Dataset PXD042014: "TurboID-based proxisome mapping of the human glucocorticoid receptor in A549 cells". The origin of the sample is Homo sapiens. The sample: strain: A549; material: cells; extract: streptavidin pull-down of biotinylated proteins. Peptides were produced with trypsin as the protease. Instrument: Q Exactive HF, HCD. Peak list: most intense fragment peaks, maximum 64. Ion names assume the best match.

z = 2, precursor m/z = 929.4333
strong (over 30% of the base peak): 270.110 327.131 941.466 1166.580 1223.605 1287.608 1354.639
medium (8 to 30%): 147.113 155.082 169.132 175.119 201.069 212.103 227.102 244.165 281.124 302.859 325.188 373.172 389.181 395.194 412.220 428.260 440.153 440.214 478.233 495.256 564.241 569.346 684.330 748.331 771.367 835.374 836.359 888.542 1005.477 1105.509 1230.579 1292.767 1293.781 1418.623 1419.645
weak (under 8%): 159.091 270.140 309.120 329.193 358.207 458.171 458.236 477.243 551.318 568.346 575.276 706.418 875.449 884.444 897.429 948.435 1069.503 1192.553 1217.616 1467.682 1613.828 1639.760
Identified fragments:
| m/z | ion |
|---|---|
| 175.119 | y1 +R |
| 748.331 | y6 |
| 948.435 | y8 +LS |
| 1005.477 | y9 +G |
| 1230.579 | y11 +PQ |
| 1287.608 | y12 +G |
| 155.082 | b2 +GP |
| 212.103 | b3 +G |
| 327.131 | b4 +D |
| 440.214 | b5 +L |
| 329.193 | y3-CH4SO |
| 458.236 | y4-CH4SO |
| 684.330 | y6-CH4SO |
| 771.367 | y7-CH4SO |
| 884.444 | y8-CH4SO |
| 941.466 | y9-CH4SO |
| 1166.580 | y11-CH4SO |
| 1223.605 | y12-CH4SO |
| 1354.639 | y13-CH4SO |
| 309.120 | b4-H2O |
| 836.359 | b9-NH3 |
| 412.220 | a5 |
| 897.429 | p-CH4SO^2+ |
| 270.110 | int(PGD) |
Possible sequences:
- GPGDLMGPQGLSPEEM(+15.99)AR, probability 90%
Modified residues: oxidation on M16; Formula: C76H124N22O28S2; Intensity explained: 60%; Bond coverage: 10 of 17; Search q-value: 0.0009